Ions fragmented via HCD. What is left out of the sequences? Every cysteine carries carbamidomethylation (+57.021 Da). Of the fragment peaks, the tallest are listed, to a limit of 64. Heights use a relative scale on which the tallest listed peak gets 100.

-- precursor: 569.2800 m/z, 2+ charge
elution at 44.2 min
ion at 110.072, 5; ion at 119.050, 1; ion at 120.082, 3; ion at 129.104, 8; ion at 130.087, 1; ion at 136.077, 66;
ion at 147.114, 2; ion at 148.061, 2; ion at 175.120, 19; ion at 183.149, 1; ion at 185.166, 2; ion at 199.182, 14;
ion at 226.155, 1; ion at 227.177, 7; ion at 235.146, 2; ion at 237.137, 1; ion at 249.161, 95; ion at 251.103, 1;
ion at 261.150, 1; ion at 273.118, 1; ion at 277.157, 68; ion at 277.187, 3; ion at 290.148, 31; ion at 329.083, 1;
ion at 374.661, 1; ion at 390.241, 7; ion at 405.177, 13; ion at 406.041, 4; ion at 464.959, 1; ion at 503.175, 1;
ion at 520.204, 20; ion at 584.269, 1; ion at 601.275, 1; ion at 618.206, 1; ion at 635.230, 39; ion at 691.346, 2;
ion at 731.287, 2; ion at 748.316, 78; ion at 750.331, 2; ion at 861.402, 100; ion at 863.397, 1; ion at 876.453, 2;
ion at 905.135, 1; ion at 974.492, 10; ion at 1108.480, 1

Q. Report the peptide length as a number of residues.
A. Its length is 9 residues.

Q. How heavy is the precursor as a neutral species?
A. The m/z less the proton mass (1.00728), all multiplied by 2, is 1136.545 Da.

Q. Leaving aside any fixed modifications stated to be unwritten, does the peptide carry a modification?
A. No, there is none to report.

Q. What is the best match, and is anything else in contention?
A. YLILDDDDR (near certain)

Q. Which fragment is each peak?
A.
- imm. Y, 136.077
- y(1)+, 175.120
- int(LI-CO), 199.182
- int(LI), 227.177
- a(2)+, 249.161
- y(2)-NH3+, 273.118
- b(2)+, 277.157
- y(2)+, 290.148
- y(6)++, 374.661
- b(3)+, 390.241
- y(3)+, 405.177
- y(4)-NH3+, 503.175
- y(4)+, 520.204
- y(5)-NH3+, 618.206
- y(5)+, 635.230
- y(6)-NH3+, 731.287
- y(6)+, 748.316
- y(7)+, 861.402
- y(8)+, 974.492

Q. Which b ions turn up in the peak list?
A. b2 and b3.